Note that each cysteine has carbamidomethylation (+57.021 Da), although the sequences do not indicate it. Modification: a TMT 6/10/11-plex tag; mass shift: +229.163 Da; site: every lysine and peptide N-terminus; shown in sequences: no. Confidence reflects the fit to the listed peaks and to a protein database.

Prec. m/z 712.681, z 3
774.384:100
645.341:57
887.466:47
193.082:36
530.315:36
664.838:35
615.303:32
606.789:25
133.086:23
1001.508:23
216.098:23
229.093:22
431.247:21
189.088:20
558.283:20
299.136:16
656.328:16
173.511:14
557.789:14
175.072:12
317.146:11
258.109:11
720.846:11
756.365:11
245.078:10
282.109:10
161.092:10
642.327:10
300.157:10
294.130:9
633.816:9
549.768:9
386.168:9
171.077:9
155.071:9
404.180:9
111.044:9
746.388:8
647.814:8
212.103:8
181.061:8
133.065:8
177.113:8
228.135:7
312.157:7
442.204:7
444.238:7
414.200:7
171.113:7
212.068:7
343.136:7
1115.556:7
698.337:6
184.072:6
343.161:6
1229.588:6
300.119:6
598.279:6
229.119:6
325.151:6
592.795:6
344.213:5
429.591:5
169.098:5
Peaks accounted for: 774.384 b5, 645.341 b4, 887.466 b6, 193.082 y2, 530.315 b3, 1001.508 b7, 216.098 int. SQ, 229.093 int. NN, 431.247 b2, 189.088 int. TS, 299.136 int. SQT-H2O, 175.072 y2-H2O, 317.146 int. SQT, 756.365 b5-H2O, 245.078 int. DE, 161.092 int. TS-CO, 300.157 int. VEA, 294.130 y3, 171.077 int. TS-H2O, 404.180 y4-H2O, 746.388 a5, 228.135 int. LN, 442.204 int. NNNV, 414.200 int. NVEA, 171.113 int. AV, 343.136 int. NNN, 1115.556 b8, 343.161 int. NVE, 1229.588 b9, 598.279 y17^3, 229.119 int. VE, 325.151 int. NVE-H2O, 344.213 b1
Best match: NSVDELNNNVEAVSQTSS - 99%
PTMs: only the fixed ones
Theoretical neutral mass: 2135.0181 Da
Bonds covered: 11 of 17
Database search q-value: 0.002
Source protein: Fibrinogen beta chain (FGB, P02675)
Position in protein: 125-142
Protein's organism: Homo sapiens
Peptide ends: one end was not made by the enzyme

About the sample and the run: Organism of origin: Homo sapiens. Sample details: material: pituitary tumour tissue; clinical group: non-functioning pituitary tumour; extract: TiO2 phosphopeptide enrichment; tmt channels: non-invasive/non-recurrent (126), invasive (127, 129), recurrent (130); fraction: bRPLC fraction 6. Proteins were proteolysed with trypsin. Acquisition details: instrument LTQ Orbitrap, fragmentation HCD.